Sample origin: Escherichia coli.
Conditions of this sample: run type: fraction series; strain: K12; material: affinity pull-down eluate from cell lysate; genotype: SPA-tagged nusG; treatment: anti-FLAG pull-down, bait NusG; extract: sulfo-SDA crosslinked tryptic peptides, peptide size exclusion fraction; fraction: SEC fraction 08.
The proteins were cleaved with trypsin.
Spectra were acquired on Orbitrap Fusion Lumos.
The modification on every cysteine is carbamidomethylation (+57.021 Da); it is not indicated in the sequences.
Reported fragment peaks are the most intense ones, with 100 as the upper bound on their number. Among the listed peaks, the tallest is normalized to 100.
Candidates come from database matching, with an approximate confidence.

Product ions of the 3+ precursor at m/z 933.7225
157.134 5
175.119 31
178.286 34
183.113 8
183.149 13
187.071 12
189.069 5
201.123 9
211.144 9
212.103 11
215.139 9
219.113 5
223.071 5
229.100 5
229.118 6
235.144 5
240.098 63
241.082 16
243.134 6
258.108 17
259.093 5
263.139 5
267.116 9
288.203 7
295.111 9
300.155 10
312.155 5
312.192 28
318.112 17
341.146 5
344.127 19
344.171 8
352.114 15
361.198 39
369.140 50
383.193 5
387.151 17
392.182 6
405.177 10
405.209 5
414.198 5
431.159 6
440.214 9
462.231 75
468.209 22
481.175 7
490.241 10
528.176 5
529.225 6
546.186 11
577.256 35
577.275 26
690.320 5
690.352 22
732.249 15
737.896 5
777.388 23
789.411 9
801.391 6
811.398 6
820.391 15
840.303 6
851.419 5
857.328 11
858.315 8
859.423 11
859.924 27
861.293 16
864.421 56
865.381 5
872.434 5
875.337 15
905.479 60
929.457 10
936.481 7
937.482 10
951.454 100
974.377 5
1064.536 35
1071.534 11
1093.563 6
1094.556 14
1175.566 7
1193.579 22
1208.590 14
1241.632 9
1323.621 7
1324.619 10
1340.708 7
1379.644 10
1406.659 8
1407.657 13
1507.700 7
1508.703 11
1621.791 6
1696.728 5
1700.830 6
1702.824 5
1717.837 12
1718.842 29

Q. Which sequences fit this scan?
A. LADNDSDGSPMDSDGEELSSSISEWR (very strong)

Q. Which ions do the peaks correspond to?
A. a2 at 157.134, y1 at 175.119, b3 at 300.155, PMD internal at 344.127, y2-NH3 at 344.171, y2 at 361.198, b4 at 414.198, SPMD internal at 431.159, y3 at 490.241, b5 at 529.225, PMDSD internal at 546.186, y4 at 577.275, y12++ at 690.320, y5 at 690.352, y6 at 777.388, b9-H2O at 857.328, b9-NH3 at 858.315, y7 at 864.421, b9 at 875.337, y8 at 951.454, y9 at 1064.536, y10-H2O at 1175.566, y10 at 1193.579, y12 at 1379.644, y15 at 1696.728

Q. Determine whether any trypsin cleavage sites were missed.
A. It has none.

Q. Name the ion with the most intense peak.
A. m/z 951.454 is y8: the last 8 residues (SSSISEWR), charge 1+.

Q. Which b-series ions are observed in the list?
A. b3, b4, b5 and b9.

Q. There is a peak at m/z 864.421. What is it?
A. At m/z 864.421 the ion is y7, which denotes the last 7 residues (SSISEWR), charge 1+.